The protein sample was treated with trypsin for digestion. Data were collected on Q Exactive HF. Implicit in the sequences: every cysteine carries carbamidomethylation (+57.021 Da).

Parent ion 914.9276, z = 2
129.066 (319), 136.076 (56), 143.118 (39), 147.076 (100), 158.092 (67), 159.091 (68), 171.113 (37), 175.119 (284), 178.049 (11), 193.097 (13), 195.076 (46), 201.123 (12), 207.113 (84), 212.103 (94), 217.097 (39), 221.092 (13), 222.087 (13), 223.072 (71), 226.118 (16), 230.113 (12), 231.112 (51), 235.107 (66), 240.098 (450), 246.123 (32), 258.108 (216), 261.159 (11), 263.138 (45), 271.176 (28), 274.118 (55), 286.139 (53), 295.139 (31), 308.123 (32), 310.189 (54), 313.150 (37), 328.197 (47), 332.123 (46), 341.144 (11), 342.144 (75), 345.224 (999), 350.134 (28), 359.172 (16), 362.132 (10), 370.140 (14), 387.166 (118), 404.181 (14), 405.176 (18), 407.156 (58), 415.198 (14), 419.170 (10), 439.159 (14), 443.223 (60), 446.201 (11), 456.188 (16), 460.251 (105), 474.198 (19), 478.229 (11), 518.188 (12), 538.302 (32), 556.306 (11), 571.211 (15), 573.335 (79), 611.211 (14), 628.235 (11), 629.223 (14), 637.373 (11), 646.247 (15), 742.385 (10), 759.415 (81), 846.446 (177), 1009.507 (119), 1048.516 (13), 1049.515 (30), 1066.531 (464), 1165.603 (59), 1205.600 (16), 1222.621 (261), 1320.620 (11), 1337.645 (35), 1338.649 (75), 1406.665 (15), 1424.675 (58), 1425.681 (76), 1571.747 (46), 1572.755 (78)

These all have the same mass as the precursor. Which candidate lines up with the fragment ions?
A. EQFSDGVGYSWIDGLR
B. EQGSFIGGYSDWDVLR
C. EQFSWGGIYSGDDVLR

The answer is A. The number of matched b and y ions is 15 for A, 3 for B and 6 for C.

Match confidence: confident, 99%
Peak assignments: 136.076 [imm. Y], 143.118 [internal-GL-CO], 158.092 [y1-NH3], 159.091 [imm. W], 171.113 [internal-GL], 175.119 [y1], 193.097 [internal-GY-CO], 207.113 [internal-FS-CO], 217.097 [internal-FS-H2O], 221.092 [internal-GY], 230.113 [a2], 235.107 [internal-FS], 240.098 [b2-H2O], 246.123 [internal-SW-CO], 258.108 [b2], 271.176 [y2-NH3], 274.118 [internal-SW], 286.139 [internal-IDG], 308.123 [internal-GYS], 328.197 [y3-NH3], 332.123 [internal-FSD-H2O], 345.224 [y3], 350.134 [internal-FSD], 387.166 [b3-H2O], 405.176 [b3], 407.156 [internal-FSDG], 415.198 [internal-WID], 443.223 [y4-NH3], 460.251 [y4], 474.198 [b4-H2O], 556.306 [y5-NH3], 573.335 [y5], 646.247 [b6-H2O], 742.385 [y6-NH3], 759.415 [y6], 846.446 [y7], 1009.507 [y8], 1048.516 [y9-H2O], 1066.531 [y9], 1165.603 [y10], 1205.600 [y11-NH3], 1222.621 [y11], 1320.620 [y12-NH3], 1337.645 [y12], 1406.665 [y13-H2O], 1424.675 [y13], 1425.681 [y13 isotope], 1571.747 [y14], 1572.755 [y14 isotope]